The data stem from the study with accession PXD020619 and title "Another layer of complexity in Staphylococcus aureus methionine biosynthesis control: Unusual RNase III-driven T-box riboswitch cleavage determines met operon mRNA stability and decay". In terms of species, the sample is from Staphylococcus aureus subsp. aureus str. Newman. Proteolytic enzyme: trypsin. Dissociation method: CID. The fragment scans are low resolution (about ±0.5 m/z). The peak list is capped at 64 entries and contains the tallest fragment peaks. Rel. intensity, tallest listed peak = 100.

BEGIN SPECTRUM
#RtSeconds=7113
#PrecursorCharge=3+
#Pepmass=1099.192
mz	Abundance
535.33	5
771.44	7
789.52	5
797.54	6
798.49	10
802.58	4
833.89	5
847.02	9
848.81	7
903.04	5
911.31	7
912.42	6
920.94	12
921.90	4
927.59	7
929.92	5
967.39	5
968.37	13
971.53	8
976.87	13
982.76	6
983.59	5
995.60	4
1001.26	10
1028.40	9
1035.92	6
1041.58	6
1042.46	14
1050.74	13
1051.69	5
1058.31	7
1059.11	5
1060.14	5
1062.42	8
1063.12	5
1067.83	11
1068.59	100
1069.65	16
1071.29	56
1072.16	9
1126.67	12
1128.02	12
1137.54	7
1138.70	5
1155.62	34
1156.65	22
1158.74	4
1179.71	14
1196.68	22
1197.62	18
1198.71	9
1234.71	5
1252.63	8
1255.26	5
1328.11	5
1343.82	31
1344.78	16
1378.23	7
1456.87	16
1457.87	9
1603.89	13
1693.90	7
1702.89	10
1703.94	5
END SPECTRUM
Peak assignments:
ion	m/z
y8	771.44
y10	971.53
y11	1068.59
y12	1196.68
y13	1343.82
y14	1456.87
y15	1603.89
y15²⁺	802.58
y16	1702.89
y20²⁺	1071.29
y21²⁺	1128.02
b9	1042.46
b10	1155.62
b11	1252.63
b14²⁺	797.54
b15²⁺	847.02
b17²⁺	976.87
b18²⁺	1050.74
b24²⁺	1378.23
y12-NH3	1179.71
b10-H2O	1137.54
b11-H2O	1234.71
b18-H2O²⁺	1041.58
y11 M+1	1069.65
b10-H2O M+1	1138.70
b10 M+1	1156.65
y12 M+1	1197.62
y13 M+1	1344.78
y14 M+1	1457.87
y16 M+1	1703.94
Sequence: C[+57.0215]K[+8.0142]DMQDAGQLPQNVVFIFQPAEETGGGANR[+10.0083] (99%)
Theoretical neutral mass: 3294.5517 Da | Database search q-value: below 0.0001 | Protein's organism: Staphylococcus aureus